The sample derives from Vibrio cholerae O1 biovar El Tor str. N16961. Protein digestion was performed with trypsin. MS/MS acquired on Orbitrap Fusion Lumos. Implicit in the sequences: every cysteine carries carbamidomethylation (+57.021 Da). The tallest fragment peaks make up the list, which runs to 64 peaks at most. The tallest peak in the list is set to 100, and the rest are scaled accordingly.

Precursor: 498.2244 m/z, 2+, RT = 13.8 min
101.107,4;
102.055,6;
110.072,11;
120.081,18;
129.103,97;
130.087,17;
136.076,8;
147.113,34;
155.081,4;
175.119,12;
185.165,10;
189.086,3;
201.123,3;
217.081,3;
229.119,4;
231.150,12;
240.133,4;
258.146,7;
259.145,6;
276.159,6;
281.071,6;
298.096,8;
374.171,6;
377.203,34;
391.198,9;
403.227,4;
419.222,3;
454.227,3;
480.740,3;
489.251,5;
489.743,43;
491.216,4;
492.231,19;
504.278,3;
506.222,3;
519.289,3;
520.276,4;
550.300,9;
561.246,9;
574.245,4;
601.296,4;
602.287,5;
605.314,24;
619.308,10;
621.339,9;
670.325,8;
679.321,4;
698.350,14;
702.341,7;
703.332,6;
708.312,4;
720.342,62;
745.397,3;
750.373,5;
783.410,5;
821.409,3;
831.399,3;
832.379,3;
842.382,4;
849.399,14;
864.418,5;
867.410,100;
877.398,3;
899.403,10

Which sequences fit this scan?
CHPFYSGK (very strong)

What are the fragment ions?
immonium K (101.107) | immonium H (110.072) | immonium F (120.081) | y1-H2O (129.103) | y1-NH3 (130.087) | immonium Y (136.076) | y1 (147.113) | b2 (298.096) | y4 (454.227) | y5 (601.296) | y6 (698.350)
Apparently also in the isolation window: KFDIDTEK (2+), giving y3 (377.203) | b3 (391.198) | y4 (492.231) | b4 (504.278) | y5 (605.314) | b5 (619.308) | y6 (720.342) | b7 (849.399) | y7 (867.410)